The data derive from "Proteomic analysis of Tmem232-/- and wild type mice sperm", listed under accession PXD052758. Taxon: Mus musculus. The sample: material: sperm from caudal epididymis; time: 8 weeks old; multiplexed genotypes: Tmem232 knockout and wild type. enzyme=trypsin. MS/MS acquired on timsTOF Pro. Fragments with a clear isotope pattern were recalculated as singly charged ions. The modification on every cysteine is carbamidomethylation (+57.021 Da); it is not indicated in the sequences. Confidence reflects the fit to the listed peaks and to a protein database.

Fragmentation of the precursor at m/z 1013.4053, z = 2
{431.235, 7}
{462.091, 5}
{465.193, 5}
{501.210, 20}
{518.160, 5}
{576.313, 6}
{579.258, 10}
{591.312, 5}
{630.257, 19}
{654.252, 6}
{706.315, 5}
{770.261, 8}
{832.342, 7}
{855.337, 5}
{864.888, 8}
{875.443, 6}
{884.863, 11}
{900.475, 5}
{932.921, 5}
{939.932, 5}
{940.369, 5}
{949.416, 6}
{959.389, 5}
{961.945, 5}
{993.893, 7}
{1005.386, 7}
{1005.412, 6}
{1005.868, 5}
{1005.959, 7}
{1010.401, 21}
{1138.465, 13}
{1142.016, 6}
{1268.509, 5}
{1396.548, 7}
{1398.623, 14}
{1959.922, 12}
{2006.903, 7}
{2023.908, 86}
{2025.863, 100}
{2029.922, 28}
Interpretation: EEELEEEQGNMEAMSDR (prob. 90%)
Modifications: none | Formula: C78H124N22O37S2 | Calculated monoisotopic mass: 2024.7939 Da | Precursor mass error: +1.1 ppm | Bonds covered: 5 of 16 | Source protein: Myosin-11 (Myh11, O08638) | Taxon: Mus musculus | Observed mass: 2024.796 Da | Specificity: one end was not made by the enzyme
Fragment matches: 501.210 [b4] | 579.258 [y5] | 630.257 [b5] | 940.369 [y16-NH3++] | 1010.401 [y9] | 1138.465 [y10] | 1396.548 [y12]